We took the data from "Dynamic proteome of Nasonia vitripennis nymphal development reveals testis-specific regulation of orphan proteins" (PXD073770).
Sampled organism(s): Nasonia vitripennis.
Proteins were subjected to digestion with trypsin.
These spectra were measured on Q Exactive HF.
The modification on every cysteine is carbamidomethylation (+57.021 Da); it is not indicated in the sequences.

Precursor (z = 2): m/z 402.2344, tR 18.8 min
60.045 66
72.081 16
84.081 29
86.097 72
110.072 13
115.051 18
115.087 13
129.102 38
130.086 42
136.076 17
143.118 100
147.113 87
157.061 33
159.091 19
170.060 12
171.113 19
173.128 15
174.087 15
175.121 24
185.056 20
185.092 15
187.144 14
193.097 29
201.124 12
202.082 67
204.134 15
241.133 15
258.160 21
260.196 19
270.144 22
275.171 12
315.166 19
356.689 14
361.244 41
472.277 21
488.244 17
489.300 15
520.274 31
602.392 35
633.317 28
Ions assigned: 60.045 a(1) | 84.081 immonium K-NH3 | 86.097 immonium L/I | 129.102 y(1)-H2O | 130.086 y(1)-NH3 | 147.113 y(1) | 174.087 a(2) | 185.056 b(2)-NH3 | 202.082 b(2) | 260.196 y(2) | 315.166 b(3) | 361.244 y(3) | 472.277 y(4)-NH3 | 489.300 y(4) | 602.392 y(5)
Rank 1: SNLQTIK, probability 99%
Mods: none; Chemical formula: C34H62N10O12; Calculated mass: 802.4549 Da; Explained intensity: 52%; Backbone bonds with an ion: 5 of 6; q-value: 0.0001; Observed mass: 802.454 Da